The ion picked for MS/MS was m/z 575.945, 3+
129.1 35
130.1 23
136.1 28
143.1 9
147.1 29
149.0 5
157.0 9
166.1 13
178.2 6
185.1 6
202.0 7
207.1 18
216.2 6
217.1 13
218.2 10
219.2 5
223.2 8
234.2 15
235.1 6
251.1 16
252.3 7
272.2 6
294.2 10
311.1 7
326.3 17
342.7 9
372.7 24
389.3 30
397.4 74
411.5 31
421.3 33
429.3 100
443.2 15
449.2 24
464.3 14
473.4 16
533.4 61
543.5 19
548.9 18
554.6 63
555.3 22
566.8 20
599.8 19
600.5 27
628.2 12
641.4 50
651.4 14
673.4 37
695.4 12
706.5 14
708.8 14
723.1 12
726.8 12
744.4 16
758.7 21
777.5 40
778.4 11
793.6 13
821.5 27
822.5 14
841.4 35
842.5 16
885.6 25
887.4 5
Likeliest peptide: LHRPM[Oxidation]PHPSEM[Oxidation]YAK
Estimated confidence: 99%
Modified residues: oxidation on M5 and oxidation on M11
Share of listed intensity explained: 30%
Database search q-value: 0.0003
Organism: Mycolicibacterium smegmatis
Ion assignments: 147.1 (y1), 744.4 (y6), 372.7 (y6^2), 841.4 (y7), 421.3 (y7^2), 251.1 (b2), 651.4 (b5), 326.3 (b5^2), 885.6 (b7), 443.2 (b7^2), 599.8 (b10^2), 673.4 (b11^2), 129.1 (y1-H2O), 389.3 (b3-H2O), 223.2 (a2), 136.1 (immonium Y), 842.5 (y7 isotope)

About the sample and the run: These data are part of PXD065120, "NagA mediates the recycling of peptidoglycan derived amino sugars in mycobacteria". The sample analysed here came from Mycolicibacterium smegmatis. The sample: material: whole cells; medium: Middlebrook 7H9; time: mid-exponential phase (OD600 0.8); genotype: nagA deletion mutant. Peptides were generated by digestion with trypsin. Which instrument? Orbitrap Fusion. Expect fragment mass errors of up to 0.5 m/z.